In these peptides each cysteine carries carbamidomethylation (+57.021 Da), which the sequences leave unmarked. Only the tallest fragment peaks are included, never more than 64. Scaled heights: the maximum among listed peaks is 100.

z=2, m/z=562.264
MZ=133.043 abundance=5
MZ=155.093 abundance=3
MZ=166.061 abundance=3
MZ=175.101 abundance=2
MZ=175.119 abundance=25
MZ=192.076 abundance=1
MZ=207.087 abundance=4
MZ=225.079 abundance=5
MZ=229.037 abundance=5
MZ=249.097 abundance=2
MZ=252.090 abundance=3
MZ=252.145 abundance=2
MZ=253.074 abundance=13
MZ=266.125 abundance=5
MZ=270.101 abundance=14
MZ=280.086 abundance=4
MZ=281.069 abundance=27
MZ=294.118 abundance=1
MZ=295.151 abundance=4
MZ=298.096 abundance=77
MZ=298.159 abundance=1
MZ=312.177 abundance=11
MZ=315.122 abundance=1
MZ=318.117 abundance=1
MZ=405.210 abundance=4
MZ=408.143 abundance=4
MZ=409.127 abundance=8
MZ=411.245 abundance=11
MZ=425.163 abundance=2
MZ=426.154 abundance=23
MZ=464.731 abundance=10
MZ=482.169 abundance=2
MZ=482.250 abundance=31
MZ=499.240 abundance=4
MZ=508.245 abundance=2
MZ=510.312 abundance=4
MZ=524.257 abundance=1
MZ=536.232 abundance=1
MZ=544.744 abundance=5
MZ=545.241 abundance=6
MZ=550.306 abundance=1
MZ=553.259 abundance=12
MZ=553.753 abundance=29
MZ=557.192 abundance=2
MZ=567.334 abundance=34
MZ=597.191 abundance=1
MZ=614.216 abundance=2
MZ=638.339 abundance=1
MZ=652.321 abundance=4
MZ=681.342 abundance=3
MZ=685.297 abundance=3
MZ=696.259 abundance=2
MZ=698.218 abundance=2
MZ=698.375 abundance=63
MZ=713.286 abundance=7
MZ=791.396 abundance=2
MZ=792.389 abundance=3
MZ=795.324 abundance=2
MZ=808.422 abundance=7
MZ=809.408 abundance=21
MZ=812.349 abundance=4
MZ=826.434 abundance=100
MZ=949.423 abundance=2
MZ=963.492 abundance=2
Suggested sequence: CHQMGVVHR (99%)
Molecular formula: C45H74N18O12S2; Explained intensity: 79%; Backbone bonds with an ion: 8 of 8; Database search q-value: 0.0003; Cleavage: one end was not made by the enzyme; Order not fixed by the main ion series: none
Labelled peaks:
133.043  a_1
175.119  y_1
266.125  internal HQ
270.101  a_2
280.086  b_2-H2O
295.151  y_2-NH3
298.096  b_2
312.177  y_2
405.210  y_7-NH3^2
408.143  b_3-H2O
409.127  b_3-NH3
411.245  y_3
426.154  b_3
482.250  y_8^2
510.312  y_4
550.306  y_5-NH3
553.259  parent-H2O^2
553.753  parent-NH3^2
557.192  b_4
567.334  y_5
597.191  b_5-NH3
614.216  b_5
681.342  y_6-NH3
696.259  b_6-NH3
698.375  y_6
713.286  b_6
795.324  b_7-NH3
809.408  y_7-NH3
812.349  b_7
826.434  y_7
963.492  y_8

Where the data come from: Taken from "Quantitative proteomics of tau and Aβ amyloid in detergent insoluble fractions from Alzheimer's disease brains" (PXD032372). The biological material was derived from Homo sapiens. Recorded for this sample: material: frontal cortex; clinical group: Alzheimer's disease. Peptides were generated by digestion with trypsin. Spectra from Orbitrap Eclipse, fragmentation method HCD.